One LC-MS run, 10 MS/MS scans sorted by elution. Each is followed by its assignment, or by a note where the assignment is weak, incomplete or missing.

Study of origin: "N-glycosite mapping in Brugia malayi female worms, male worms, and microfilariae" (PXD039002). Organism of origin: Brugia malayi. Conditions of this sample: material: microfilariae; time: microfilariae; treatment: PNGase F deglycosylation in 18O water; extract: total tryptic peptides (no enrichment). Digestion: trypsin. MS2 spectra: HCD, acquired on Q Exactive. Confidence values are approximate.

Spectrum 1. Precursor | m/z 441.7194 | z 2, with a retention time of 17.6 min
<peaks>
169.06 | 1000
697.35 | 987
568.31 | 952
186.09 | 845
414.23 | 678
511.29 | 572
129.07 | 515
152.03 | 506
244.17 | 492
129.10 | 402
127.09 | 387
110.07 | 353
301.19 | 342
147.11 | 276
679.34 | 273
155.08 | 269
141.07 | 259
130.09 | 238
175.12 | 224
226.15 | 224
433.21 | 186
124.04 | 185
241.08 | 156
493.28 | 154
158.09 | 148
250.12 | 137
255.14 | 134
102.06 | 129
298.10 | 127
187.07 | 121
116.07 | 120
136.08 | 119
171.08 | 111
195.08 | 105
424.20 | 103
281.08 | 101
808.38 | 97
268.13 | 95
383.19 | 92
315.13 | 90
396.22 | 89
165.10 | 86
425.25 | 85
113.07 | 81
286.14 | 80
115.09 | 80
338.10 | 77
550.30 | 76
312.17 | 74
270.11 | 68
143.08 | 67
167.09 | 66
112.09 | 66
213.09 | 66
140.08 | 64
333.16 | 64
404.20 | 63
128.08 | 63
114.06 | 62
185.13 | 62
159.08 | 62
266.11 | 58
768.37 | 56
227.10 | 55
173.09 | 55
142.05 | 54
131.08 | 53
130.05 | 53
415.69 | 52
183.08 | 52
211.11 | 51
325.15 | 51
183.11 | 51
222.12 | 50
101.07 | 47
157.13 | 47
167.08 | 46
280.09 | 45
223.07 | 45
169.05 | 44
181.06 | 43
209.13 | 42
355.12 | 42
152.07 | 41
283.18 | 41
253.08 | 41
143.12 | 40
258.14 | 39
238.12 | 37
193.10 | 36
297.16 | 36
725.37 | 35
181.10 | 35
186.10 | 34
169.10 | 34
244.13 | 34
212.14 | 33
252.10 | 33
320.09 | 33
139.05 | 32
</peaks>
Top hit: GQEGPP(+15.99)GPK (75%)
Ions assigned:
101.07: imm Q
102.06: imm E
127.09: internal GP-CO
129.10: y1-H2O
130.09: y1-NH3
143.08: internal P(+15.99)G-CO
147.11: y1
155.08: internal GP
158.09: a2
159.08: internal EG-CO
169.06: b2-NH3
171.08: internal P(+15.99)G
183.11: internal PP(+15.99)-CO
186.09: b2
187.07: internal EG
211.11: internal PP(+15.99)
226.15: y2-H2O
244.17: y2
268.13: internal GPP(+15.99)
283.18: y3-H2O
298.10: b3-NH3
301.19: y3
315.13: b3
325.15: internal GPP(+15.99)G
355.12: b4-NH3
396.22: y4-H2O
404.20: y8-H2O++
414.23: y4
433.21: precursor-NH3++
511.29: y5
568.31: y6
679.34: y7-H2O
697.35: y7
808.38: y8-NH3

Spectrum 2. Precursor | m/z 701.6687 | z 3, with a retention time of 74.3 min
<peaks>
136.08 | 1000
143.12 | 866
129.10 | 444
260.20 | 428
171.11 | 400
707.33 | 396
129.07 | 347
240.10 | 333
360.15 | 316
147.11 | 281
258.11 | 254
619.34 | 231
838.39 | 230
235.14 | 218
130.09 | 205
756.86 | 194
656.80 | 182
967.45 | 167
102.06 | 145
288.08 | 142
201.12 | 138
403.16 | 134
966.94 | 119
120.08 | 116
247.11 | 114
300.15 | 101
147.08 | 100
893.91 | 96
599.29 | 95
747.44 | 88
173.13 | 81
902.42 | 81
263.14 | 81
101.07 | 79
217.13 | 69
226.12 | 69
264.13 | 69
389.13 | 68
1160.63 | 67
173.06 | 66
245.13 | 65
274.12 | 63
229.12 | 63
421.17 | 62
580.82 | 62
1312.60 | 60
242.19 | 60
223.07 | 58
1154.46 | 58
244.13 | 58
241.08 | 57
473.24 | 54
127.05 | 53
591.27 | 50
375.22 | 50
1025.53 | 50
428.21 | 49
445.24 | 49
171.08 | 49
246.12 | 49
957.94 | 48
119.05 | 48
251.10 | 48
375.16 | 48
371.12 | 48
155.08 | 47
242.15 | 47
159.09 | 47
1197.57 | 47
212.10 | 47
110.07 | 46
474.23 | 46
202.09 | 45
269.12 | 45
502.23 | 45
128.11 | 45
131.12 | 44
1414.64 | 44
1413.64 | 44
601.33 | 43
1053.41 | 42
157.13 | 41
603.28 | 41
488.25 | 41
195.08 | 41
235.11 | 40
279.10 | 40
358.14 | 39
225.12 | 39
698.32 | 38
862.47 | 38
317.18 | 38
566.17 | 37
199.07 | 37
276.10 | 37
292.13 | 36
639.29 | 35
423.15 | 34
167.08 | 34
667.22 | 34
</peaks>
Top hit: AVEQYVTN(+0.98)GDYDKPFDLK (99%)
Calculated monoisotopic mass: 2101.9844 Da
Ions assigned:
101.07: imm Q
102.06: imm E
120.08: imm F
129.10: y1-H2O
130.09: y1-NH3
136.08: imm Y
143.12: a2
147.11: y1
171.11: b2
173.06: internal N(+0.98)G
173.13: internal VT-CO
201.12: internal VT
217.13: internal PF-CO
229.12: internal VE
235.14: internal YV-CO
240.10: internal EQ-H2O
242.19: y2-H2O
244.13: internal DK
245.13: internal PF
251.10: internal DY-CO
258.11: internal EQ
260.20: y2
263.14: internal YV
264.13: internal QY-CO
279.10: internal DY
288.08: internal N(+0.98)GD
292.13: internal QY
300.15: b3
360.15: internal PFD
375.22: y3
389.13: internal TN(+0.98)GD
403.16: internal EQY-H2O
421.17: internal EQY
428.21: b4
473.24: internal PFDL
488.25: internal DKPF
591.27: b5
599.29: y10++
601.33: y5-H2O
619.34: y5
656.80: y11++
698.32: y12-H2O++
707.33: y12++
747.44: y6
756.86: y13++
838.39: y14++
862.47: y7
893.91: y15-NH3++
902.42: y15++
957.94: y16-H2O++
966.94: y16++
967.45: y16++ iso1
1025.53: y8
1197.57: y10
1312.60: y11
1413.64: y12
1414.64: y12 iso1

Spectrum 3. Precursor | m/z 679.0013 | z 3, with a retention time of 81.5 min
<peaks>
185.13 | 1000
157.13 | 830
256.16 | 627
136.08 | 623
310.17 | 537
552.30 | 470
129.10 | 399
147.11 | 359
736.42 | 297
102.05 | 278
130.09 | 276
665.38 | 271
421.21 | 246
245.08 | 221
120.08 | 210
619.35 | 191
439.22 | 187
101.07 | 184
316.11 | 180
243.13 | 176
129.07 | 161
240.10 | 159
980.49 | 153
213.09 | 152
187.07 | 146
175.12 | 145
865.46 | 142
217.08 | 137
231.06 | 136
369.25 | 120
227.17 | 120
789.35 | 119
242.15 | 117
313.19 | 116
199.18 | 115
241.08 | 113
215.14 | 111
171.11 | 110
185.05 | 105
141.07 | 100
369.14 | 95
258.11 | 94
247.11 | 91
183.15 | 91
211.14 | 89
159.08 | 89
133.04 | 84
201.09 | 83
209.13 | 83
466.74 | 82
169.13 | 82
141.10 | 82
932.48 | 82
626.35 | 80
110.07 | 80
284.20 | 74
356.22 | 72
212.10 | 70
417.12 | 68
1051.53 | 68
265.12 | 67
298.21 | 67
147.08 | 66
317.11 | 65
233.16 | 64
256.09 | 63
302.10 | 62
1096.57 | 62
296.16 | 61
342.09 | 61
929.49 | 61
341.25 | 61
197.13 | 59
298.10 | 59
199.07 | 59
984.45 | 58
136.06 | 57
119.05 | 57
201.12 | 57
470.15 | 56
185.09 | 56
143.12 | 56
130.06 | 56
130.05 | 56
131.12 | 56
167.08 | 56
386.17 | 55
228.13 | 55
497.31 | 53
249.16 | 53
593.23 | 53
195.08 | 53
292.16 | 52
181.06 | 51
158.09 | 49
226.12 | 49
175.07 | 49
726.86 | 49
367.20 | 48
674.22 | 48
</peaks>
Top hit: ALALQEQN(+0.98)DADEAIIEYK (85%) / ALALQEQ(+0.98)NDADEAIIEYK (10%)
Calculated monoisotopic mass: 2033.9793 Da
Protein match: peptidylprolyl isomerase (Bma-fkb-6, A0A1U7F428)
Ions assigned, assuming the first:
101.07: imm Q
102.05: imm E
129.10: y1-H2O
130.09: y1-NH3
136.08: imm Y
147.08: y2-NH3++
147.11: y1
157.13: a2
159.08: internal DA-CO
185.13: b2
187.07: internal DA
199.18: internal II-CO
201.09: internal EA
215.14: internal IE-CO
217.08: internal DE-CO
227.17: internal II
231.06: internal N(+0.98)D
240.10: internal QE-H2O
242.15: internal LQ
243.13: internal IE
245.08: internal DE
256.16: b3
258.11: internal QE
292.16: y2-H2O
298.10: internal ADE-H2O
298.21: internal LAL
302.10: internal N(+0.98)DA
310.17: y2
313.19: internal ALQ
316.11: internal ADE
341.25: a4
356.22: internal IIE
369.25: b4
386.17: internal QEQ
417.12: internal N(+0.98)DAD
421.21: y3-H2O
439.22: y3
497.31: b5
552.30: y4
626.35: b6
665.38: y5
736.42: y6
865.46: y7
980.49: y8
984.45: b9
1051.53: y9

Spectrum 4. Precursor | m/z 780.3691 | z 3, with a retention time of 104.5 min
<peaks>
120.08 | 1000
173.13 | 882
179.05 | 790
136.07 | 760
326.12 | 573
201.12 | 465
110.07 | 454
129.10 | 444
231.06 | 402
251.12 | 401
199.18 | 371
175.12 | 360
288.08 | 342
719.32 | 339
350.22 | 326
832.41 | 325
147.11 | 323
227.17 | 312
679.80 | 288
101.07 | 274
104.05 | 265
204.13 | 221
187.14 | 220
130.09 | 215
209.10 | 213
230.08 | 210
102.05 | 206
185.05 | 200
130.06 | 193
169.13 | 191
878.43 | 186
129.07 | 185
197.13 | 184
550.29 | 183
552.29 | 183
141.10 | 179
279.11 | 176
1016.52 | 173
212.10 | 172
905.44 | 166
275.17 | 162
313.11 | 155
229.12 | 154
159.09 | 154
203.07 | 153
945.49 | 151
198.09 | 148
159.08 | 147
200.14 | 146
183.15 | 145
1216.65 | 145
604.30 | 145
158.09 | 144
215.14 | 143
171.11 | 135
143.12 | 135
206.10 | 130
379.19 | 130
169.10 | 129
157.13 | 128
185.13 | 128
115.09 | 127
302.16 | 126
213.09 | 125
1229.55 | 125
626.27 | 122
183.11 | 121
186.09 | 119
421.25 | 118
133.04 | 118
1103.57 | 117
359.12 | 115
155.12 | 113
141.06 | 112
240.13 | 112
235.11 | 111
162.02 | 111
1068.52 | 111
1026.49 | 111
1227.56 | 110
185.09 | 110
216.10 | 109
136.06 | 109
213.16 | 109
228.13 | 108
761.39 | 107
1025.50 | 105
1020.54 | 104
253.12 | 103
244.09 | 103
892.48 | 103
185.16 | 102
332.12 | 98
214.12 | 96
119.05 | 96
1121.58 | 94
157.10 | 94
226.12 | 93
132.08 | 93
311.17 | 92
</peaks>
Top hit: DDGASSLSYGLN(+0.98)AAALLDNTNAGK (85%) / DDGASSLSYGLNAAALLDNTNAGK with an M+1 precursor (5%)
Calculated monoisotopic mass: 2338.0925 Da
Protein match: Dolichyl-diphosphooligosaccharide--protein glycosyltransferase subunit 2 (bma-ostd-1, A0A0H5SK22)
Ions assigned, assuming the first:
129.10: y1-H2O
130.09: y1-NH3
136.07: imm Y
147.11: y1
203.07: a2
204.13: y2
231.06: b2
275.17: y3
288.08: b3
359.12: b4
604.30: y6
719.32: y7
832.41: y8
945.49: y9
1016.52: y10

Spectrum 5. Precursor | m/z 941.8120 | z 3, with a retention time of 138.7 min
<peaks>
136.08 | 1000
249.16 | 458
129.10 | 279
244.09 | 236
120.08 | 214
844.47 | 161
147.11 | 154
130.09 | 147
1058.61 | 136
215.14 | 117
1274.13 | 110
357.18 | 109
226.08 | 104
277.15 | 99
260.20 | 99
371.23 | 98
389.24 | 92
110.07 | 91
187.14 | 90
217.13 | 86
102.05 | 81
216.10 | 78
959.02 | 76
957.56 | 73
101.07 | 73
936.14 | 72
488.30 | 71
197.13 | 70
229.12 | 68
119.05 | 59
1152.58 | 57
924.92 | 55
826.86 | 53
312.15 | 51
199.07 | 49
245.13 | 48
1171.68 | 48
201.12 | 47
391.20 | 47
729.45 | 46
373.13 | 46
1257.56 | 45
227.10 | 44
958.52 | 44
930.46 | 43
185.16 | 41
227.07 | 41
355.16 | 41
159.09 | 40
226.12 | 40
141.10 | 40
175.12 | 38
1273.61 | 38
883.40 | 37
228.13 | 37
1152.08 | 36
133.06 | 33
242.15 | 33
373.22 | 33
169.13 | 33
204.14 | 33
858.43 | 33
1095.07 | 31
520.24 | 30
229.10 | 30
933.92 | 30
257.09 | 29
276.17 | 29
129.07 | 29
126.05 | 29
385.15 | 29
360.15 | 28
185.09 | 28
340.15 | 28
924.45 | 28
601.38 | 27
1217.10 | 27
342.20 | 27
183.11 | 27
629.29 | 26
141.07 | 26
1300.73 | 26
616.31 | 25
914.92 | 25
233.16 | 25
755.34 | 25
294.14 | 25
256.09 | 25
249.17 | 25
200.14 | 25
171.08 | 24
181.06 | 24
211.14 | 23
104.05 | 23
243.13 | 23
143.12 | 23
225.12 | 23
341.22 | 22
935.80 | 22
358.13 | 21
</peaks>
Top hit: YINEN(+0.98)GTDPFKNEELTIDQLVEIK (85%)
Calculated monoisotopic mass: 2822.3862 Da
Protein match: Pre-mRNA-processing factor 19 (bma-prp-19, A0A0K0IYL2)
Ions assigned:
101.07: imm Q
102.05: imm E
120.08: imm F
129.10: y1-H2O
130.09: y1-NH3
136.08: imm Y
147.11: y1
187.14: internal LT-CO
197.13: internal LT-H2O
200.14: internal IN-CO
201.12: internal ID-CO
215.14: internal LT
216.10: internal NE-CO
217.13: internal PF-CO
225.12: internal EL-H2O
226.08: internal NE-H2O
228.13: internal IN
229.12: internal ID
242.15: internal QL
243.13: internal EL
244.09: internal NE
245.13: internal PF
249.16: a2
260.20: y2
276.17: internal FK
277.15: b2
341.22: internal QLV
342.20: internal LVE
357.18: internal INE
360.15: internal DPF
371.23: y3-H2O
373.13: internal NEE
373.22: internal PFK
389.24: y3
391.20: b3
488.30: y4
520.24: b4
601.38: y5
616.31: internal PFKNE
729.45: y6
826.86: b14++
844.47: y7
883.40: b15++
924.92: b16-H2O++
933.92: b16++
935.80: precursor-H2O+++
936.14: precursor-NH3+++
957.56: y8
958.52: y16++
959.02: y16++ iso1
1058.61: y9
1095.07: y19++
1152.58: y20++
1171.68: y10
1217.10: y21++
1273.61: b22-H2O++
1274.13: y22++
1300.73: y11

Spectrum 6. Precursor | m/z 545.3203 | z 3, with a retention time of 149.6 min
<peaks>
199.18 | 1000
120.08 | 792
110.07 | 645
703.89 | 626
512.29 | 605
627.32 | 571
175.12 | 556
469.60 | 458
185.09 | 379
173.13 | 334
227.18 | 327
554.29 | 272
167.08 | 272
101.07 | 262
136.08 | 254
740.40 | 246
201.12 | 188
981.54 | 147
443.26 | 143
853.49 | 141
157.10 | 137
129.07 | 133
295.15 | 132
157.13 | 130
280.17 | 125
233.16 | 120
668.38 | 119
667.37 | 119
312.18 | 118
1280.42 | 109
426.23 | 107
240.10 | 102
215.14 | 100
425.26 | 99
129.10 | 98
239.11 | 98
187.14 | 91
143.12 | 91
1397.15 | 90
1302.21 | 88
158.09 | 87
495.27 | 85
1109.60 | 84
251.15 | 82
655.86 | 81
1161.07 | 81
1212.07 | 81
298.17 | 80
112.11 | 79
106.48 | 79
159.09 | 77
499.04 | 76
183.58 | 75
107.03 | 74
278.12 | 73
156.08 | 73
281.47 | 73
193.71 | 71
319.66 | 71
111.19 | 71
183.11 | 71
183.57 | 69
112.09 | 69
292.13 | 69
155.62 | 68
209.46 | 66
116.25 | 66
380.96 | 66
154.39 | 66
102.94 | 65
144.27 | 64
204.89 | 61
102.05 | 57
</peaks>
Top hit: LLPSLQQLLDSLHR with an M+1 precursor (99%)
Calculated monoisotopic mass: 1631.9359 Da
Protein match: fumarate hydratase (Bma-fum-1, A0A4E9FCM9)
Ions assigned:
101.07: imm Q
110.07: imm H
112.09: imm R-NH3
157.10: internal PS-CO
158.09: y1-NH3
167.08: internal PS-H2O
173.13: internal SL-CO
175.12: y1
183.11: internal SL-H2O
185.09: internal PS
199.18: a2
201.12: internal SL
227.18: b2
251.15: internal LH
280.17: internal LPS-H2O
295.15: y2-NH3
298.17: internal LPS
312.18: y2
425.26: y3
426.23: internal PSLQ
469.60: y12+++
495.27: y4-NH3
512.29: y4
554.29: internal PSLQQ
627.32: y5
667.37: internal PSLQQL
668.38: internal PSLQQL iso1
703.89: y12++
740.40: y6
853.49: y7
981.54: y8
1109.60: y9

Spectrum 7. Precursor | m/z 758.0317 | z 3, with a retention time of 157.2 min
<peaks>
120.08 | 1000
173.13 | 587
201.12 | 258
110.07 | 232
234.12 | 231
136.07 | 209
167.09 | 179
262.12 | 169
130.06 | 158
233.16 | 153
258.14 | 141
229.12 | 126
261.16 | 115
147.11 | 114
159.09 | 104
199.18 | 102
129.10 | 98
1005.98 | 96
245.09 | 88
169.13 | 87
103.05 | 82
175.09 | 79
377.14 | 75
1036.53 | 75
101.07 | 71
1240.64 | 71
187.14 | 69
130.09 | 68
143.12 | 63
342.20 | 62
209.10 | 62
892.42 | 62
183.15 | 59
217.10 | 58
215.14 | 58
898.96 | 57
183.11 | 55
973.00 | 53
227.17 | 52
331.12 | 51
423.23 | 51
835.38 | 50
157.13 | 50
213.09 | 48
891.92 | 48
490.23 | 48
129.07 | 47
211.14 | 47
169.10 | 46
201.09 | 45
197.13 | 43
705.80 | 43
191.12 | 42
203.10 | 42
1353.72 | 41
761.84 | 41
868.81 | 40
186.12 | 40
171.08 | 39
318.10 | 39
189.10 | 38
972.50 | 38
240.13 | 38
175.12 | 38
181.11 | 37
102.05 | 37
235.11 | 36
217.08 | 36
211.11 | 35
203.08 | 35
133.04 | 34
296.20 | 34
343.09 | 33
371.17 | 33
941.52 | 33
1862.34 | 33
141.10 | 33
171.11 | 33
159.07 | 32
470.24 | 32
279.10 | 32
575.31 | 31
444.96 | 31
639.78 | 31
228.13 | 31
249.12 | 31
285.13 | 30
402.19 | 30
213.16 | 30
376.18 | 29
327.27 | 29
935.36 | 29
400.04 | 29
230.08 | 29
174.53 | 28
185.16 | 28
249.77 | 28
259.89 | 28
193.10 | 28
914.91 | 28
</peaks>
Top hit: NFDLLFLMSYDLH(+57.02)GSWEK (35%)
Ions assigned:
102.05: imm E
110.07: imm H
120.08: imm F
129.10: y1-H2O
130.09: y1-NH3
136.07: imm Y
147.11: y1
159.09: imm W
234.12: a2
245.09: b2-NH3
258.14: y2-H2O
262.12: b2
342.20: internal DLL
376.18: internal FDL
377.14: b3
490.23: b4
639.78: y10++
761.84: y12++
835.38: y13++
891.92: y14++
892.42: y14++ iso1
1005.98: y16++

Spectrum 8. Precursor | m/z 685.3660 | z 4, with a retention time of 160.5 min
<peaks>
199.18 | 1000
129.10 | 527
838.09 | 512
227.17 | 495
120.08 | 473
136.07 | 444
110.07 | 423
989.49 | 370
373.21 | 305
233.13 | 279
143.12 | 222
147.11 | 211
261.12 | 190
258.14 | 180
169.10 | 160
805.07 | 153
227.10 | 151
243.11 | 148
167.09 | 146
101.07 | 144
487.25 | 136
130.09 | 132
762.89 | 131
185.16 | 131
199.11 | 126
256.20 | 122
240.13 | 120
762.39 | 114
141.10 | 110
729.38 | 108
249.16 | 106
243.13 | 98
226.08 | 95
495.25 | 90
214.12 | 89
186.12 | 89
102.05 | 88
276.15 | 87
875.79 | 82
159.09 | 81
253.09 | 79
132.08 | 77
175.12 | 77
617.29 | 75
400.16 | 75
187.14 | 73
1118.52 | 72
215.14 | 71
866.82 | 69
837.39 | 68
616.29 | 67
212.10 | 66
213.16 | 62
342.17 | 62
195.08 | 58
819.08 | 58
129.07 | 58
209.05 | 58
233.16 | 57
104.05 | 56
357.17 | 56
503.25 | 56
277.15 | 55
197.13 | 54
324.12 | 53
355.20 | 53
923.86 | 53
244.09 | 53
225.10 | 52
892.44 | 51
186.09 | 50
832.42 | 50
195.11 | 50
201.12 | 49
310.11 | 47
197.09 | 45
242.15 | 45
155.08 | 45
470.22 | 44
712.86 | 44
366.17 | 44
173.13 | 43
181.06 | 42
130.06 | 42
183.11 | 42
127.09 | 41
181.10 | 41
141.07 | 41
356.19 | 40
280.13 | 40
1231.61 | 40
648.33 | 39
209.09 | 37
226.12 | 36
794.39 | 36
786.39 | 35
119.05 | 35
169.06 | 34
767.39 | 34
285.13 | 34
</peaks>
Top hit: LLVNQLDH(+57.02)FIEKLEPYLENPEK (45%) / LLVNQLDHFIEK(+57.02)LEPYLENPEK (20%)
Ions assigned, assuming the first:
101.07: imm Q
102.05: imm E
110.07: imm H
120.08: imm F
129.10: y1-H2O
130.09: y1-NH3
136.07: imm Y
147.11: y1
185.16: internal LV-CO
186.12: internal VN-CO
199.11: internal EP-CO
199.18: a2
209.09: internal EP-H2O
212.10: internal NP
213.16: internal LV
214.12: internal VN
215.14: internal IE-CO
226.08: internal EN-H2O
227.10: internal EP
227.17: b2
233.13: internal PY-CO
242.15: internal QL
243.11: internal NQ
243.13: internal IE
244.09: internal EN
249.16: internal YL-CO
258.14: y2-H2O
261.12: internal PY
276.15: y2
277.15: internal YL
310.11: internal DH(+57.02)
342.17: internal VNQ
355.20: y3-H2O
356.19: internal NQL
357.17: internal QLD
373.21: y3
470.22: y4-NH3
487.25: y4
495.25: y8++
503.25: internal LEPY
616.29: y5
617.29: internal PYLEN
648.33: y15+++
729.38: y6
805.07: y19+++
838.09: y20+++
875.79: y21+++
892.44: y7
989.49: y8
1118.52: y9
1231.61: y10

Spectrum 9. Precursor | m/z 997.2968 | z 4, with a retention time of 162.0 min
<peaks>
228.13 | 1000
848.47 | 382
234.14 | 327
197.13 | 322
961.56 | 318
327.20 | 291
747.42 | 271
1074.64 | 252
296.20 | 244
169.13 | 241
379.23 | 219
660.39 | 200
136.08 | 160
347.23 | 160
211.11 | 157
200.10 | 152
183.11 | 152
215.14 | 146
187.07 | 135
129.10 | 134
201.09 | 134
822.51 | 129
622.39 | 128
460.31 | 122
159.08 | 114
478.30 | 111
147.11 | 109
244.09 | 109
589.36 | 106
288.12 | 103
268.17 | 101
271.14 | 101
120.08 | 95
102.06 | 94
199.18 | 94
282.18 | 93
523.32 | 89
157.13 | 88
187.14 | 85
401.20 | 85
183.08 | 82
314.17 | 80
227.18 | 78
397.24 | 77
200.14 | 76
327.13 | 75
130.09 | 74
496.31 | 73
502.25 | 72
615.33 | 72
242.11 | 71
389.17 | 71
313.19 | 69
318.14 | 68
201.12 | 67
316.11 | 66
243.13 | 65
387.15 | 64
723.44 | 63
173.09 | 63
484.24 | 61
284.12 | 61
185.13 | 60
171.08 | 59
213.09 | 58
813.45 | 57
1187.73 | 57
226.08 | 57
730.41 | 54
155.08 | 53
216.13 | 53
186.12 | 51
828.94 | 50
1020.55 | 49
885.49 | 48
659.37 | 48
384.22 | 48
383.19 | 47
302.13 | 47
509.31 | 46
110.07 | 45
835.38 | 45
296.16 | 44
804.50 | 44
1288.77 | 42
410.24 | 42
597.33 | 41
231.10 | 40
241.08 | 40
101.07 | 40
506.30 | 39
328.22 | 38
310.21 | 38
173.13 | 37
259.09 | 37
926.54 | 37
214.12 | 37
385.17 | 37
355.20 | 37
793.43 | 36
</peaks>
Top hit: INVPVVTVYATLGEEAIAQAINETEATLLITSAELLSK with an M+1 precursor (90%)
Calculated monoisotopic mass: 3984.1558 Da
Ions assigned:
101.07: imm Q
102.06: imm E
129.10: y1-H2O
130.09: y1-NH3
136.08: imm Y
147.11: y1
155.08: internal AT-H2O
157.13: internal AI-CO
159.08: internal SA
169.13: internal VP-CO
173.09: internal AT
173.13: internal VT-CO
183.08: internal EA-H2O
183.11: internal VT-H2O
185.13: internal AI
186.12: internal NV-CO
187.07: internal GE
187.14: internal TL-CO
197.13: internal VP
199.18: internal LL-CO
200.10: internal AQ
200.14: a2
201.09: internal EA
201.12: internal VT
211.11: b2-NH3
213.09: internal ET-H2O
214.12: internal NV
215.14: internal TL
216.13: y2-H2O
226.08: internal NE-H2O
227.18: internal LL
228.13: b2
231.10: internal ET
234.14: y2
241.08: internal EE-H2O
243.13: internal EL
244.09: internal NE
259.09: internal EE
271.14: internal AQA
284.12: internal TEA-H2O
288.12: internal SAE
296.16: internal EAI-H2O
296.20: internal VPV
302.13: internal TEA
310.21: internal TLL-H2O
313.19: internal IAQ
314.17: internal EAI
316.11: internal GEE
327.20: b3
328.22: internal TLL
347.23: y3
384.22: internal AIAQ
387.15: internal GEEA
389.17: internal TSAE
397.24: internal PVVT
401.20: internal TLGE
410.24: internal NVPV
460.31: y4
496.31: internal PVVTV
506.30: b5-NH3
523.32: b5
589.36: y5
622.39: b6
659.37: internal PVVTVY
660.39: y6
723.44: b7
747.42: y7
804.50: b8-H2O
822.51: b8
848.47: y8
961.56: y9
1074.64: y10
1187.73: y11
1288.77: y12

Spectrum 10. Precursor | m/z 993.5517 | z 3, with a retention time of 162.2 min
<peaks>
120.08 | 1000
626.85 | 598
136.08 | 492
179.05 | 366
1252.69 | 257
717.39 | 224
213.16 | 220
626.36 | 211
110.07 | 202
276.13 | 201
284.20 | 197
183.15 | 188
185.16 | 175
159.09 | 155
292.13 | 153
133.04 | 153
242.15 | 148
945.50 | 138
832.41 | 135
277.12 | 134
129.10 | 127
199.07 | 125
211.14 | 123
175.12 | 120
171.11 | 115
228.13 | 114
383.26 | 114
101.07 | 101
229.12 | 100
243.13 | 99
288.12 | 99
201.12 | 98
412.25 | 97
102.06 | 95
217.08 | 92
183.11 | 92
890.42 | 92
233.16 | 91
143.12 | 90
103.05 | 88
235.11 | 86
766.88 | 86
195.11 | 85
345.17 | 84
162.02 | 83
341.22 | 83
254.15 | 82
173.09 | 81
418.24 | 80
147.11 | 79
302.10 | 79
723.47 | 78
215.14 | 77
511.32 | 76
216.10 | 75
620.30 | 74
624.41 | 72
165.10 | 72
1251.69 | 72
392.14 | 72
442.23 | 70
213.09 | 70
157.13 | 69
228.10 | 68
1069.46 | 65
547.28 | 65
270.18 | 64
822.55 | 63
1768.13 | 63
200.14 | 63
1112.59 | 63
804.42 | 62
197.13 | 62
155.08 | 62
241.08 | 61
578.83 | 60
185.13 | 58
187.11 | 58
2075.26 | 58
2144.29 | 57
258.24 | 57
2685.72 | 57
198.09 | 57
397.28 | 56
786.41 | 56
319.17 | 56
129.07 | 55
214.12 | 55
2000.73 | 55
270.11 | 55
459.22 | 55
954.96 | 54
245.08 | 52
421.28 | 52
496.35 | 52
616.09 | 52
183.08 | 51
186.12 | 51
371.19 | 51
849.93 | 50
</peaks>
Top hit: IVAVIGAVVDVQFDEGLPPILN(+0.98)GLEVSGR with an M+1 precursor (90%)
Calculated monoisotopic mass: 2976.6172 Da
Protein match: ATP synthase subunit beta (bma-atp-2, A0A0H5SQ34)
Ions assigned:
101.07: imm Q
102.06: imm E
120.08: imm F
175.12: y1
185.16: a2
213.16: b2
228.13: internal GAV
242.15: internal IGA
270.18: internal VAV
284.20: b3
302.10: internal DEG
319.17: y3
341.22: internal AVIG
383.26: b4
392.14: internal FDE
418.24: y4
421.28: internal LPPI
442.23: internal VDVQ
496.35: b5
547.28: y5
624.41: b7
626.85: y12++
717.39: y7
723.47: b8
822.55: b9
832.41: y8
945.50: y9
1252.69: y12